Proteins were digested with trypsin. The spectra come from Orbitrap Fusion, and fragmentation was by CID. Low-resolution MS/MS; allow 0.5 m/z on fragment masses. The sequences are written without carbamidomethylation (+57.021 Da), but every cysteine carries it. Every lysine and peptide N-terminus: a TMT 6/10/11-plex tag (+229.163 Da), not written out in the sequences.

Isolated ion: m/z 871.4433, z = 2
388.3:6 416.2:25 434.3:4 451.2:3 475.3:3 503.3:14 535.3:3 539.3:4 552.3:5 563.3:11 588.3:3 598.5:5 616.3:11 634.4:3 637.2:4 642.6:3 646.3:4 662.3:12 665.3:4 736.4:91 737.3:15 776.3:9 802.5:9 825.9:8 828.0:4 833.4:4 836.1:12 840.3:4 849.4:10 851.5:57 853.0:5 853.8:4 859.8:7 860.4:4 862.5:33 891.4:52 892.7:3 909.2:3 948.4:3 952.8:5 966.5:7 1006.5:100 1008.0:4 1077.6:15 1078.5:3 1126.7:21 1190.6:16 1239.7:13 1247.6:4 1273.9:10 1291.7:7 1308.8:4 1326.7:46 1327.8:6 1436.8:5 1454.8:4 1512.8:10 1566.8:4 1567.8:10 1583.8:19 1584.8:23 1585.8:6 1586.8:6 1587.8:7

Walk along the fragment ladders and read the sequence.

The precursor is at m/z 871.4433, its charge is 2+, and its neutral mass is 1740.872 Da.

y ions: C-terminus first, starting mass water plus a proton (19.018):
y ion 451.2: +432.2 = unidentified residues
y ion 552.3: +101.1 = T
y ion 665.3: +113.0 = L/I
y ion 736.4: +71.1 = A
y ion 851.5: +115.1 = D
y ion 966.5: +115.0 = D
y ion 1126.7: +160.2 = C(+57.02)
y ion 1239.7: +113.0 = L/I
y ion 1326.7: +87.0 = S
MH+ - last y ion: 415.2 = W with the terminal +229.16

b ladder, starting at 1.007 for a proton, read from the N-terminus:
b1 416.2: +415.2 = W with the terminal +229.16
b2 503.3: +87.1 = S
b3 616.3: +113.0 = L/I
b4 776.3: +160.0 = C(+57.02)
b5 891.4: +115.1 = D
b6 1006.5: +115.1 = D
b7 1077.6: +71.1 = A
b8 1190.6: +113.0 = L/I
b9 1291.7: +101.1 = T
b10 1454.8: +163.1 = Y
b11 1567.8: +113.0 = L/I
MH+ less water exceeds the last b ion by 156.1, corresponding to R

The peptide in the match is WSLCDDALTYLR, at 1740.871 Da by calculation. These steps cannot tell L from I.

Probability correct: 0.99
Assignments: 451.2 (y3); 552.3 (y4); 665.3 (y5); 736.4 (y6); 851.5 (y7); 966.5 (y8); 1126.7 (y9); 1239.7 (y10); 1326.7 (y11); 416.2 (b1); 503.3 (b2); 616.3 (b3); 776.3 (b4); 891.4 (b5); 1006.5 (b6); 1077.6 (b7); 1190.6 (b8); 1291.7 (b9); 1454.8 (b10); 1567.8 (b11); 434.3 (y3-NH3); 535.3 (y4-NH3); 833.4 (y7-H2O); 948.4 (y8-H2O); 1308.8 (y11-H2O); 598.5 (b3-H2O); 1436.8 (b10-H2O); 388.3 (a1); 475.3 (a2); 588.3 (a3); 862.5 (precursor-H2O^2); 737.3 (y6 isotope); 1078.5 (b7 isotope); 1327.8 (y11 isotope)